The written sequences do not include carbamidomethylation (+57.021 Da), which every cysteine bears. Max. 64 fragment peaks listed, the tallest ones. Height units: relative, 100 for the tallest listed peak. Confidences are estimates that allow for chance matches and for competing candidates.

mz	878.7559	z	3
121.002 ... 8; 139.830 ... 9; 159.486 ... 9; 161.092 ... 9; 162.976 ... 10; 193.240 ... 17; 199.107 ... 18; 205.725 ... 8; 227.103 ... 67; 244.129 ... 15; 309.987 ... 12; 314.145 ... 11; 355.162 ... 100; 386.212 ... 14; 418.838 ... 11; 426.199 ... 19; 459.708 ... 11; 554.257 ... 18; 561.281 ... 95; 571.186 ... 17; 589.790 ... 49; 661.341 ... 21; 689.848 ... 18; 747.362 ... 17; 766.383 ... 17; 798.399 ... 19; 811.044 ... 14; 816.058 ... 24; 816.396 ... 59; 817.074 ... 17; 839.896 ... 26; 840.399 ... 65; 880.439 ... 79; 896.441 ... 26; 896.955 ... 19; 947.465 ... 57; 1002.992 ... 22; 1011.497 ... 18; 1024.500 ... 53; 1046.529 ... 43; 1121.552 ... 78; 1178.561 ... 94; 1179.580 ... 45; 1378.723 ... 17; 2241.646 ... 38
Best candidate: TSPEQAQTLGQDSLGPPEHFQGGPR
Conf.: fairly confident
Modifications: none | Elemental formula: C112H172N34O40 | Intensity explained: 50% | Bonds covered: 11 of 24 | Source protein: Nesprin-4 (SYNE4, Q8N205) | Residues the ladder does not order: T1-Q5, A6-T8, G10-Q11, S13-L14, P17-E18, F20-Q21, G22-R25
Fragment assignments: 161.09 a2, 355.16 internal PEQ, 386.21 y4, 426.20 internal PEQA, 554.26 internal PEQAQ, 561.28 y10++, 589.79 y11++, 661.34 y6, 689.85 y13++, 747.36 y14++, 798.40 y7, 839.90 y16++, 896.44 y17++, 1024.50 y9, 1046.53 y20++, 1121.55 y10, 1178.56 y11

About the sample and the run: Organism(s): Homo sapiens. Ion dissociation was performed by HCD.